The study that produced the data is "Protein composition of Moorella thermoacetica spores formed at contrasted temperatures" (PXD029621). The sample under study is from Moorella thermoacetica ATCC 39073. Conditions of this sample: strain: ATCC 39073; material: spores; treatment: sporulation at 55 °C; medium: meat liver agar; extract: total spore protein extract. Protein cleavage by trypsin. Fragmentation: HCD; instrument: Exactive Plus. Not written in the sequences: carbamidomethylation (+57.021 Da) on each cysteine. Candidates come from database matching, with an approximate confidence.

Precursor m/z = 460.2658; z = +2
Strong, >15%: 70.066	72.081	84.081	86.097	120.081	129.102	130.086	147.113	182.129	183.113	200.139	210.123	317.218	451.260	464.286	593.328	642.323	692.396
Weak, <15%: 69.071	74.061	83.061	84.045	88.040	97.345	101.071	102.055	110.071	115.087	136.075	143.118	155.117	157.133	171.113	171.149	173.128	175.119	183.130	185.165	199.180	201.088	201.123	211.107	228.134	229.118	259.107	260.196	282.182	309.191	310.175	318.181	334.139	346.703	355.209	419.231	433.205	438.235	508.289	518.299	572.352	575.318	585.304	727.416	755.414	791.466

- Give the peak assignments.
  147.113 is y1 | 260.196 is y2 | 317.218 is y3 | 464.286 is y4 | 593.328 is y5 | 692.396 is y6 | 346.703 is y6(2+) | 791.466 is y7 | 228.134 is b2 | 129.102 is y1-H2O | 130.086 is y1-NH3 | 575.318 is y5-H2O | 210.123 is b2-H2O | 211.107 is b2-NH3 | 309.191 is b3-H2O | 310.175 is b3-NH3 | 438.235 is b4-H2O | 585.304 is b5-H2O | 642.323 is b6-H2O | 755.414 is b7-H2O | 101.071 is a1 | 200.139 is a2 | 451.260 is precursor-H2O(2+) | 143.118 is internal GL-CO | 171.113 is internal GL | 201.123 is internal VE-CO | 229.118 is internal VE | 318.181 is internal FGL | 334.139 is internal EFG | 433.205 is internal VEFG | 72.081 is immonium V | 84.045 is immonium E-H2O | 84.081 is immonium K-NH3 | 86.097 is immonium L/I | 102.055 is immonium E | 120.081 is immonium F

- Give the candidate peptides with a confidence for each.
  QVVEFGLK
Estimated probability: 99%

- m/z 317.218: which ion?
  m/z 317.218: y3, the last 3 residues (GLK), charge 1+.

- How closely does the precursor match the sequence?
  From the calculated m/z, 460.2660, an error of -0.5 ppm follows.

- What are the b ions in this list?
  b2.